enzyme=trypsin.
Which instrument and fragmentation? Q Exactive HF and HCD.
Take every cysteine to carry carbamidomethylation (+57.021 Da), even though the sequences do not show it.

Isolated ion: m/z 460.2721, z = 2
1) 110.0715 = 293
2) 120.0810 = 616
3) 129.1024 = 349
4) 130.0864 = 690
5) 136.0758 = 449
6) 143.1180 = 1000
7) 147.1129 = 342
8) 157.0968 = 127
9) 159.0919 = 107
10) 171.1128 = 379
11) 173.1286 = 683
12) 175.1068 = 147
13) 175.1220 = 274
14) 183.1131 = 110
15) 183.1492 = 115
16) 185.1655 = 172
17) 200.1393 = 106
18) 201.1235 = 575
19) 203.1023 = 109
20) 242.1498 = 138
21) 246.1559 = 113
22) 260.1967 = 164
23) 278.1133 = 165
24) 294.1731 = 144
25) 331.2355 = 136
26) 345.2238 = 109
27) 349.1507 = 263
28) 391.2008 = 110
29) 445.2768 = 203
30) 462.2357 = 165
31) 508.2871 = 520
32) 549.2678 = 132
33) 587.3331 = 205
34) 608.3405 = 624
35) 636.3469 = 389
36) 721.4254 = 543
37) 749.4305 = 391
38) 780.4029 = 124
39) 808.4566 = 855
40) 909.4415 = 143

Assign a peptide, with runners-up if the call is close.
GILQYVAR
Reliability: confident, 99%
Could also be: none found

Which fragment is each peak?
immonium Y 136.0758
a2 143.1180
b2 171.1128
y2 246.1559
y3 345.2238
internal-QYV 391.2008
internal-QYVA 462.2357
y4 508.2871
y5 636.3469
y6 749.4305

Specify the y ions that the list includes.
y2, y3, y4, y5 and y6.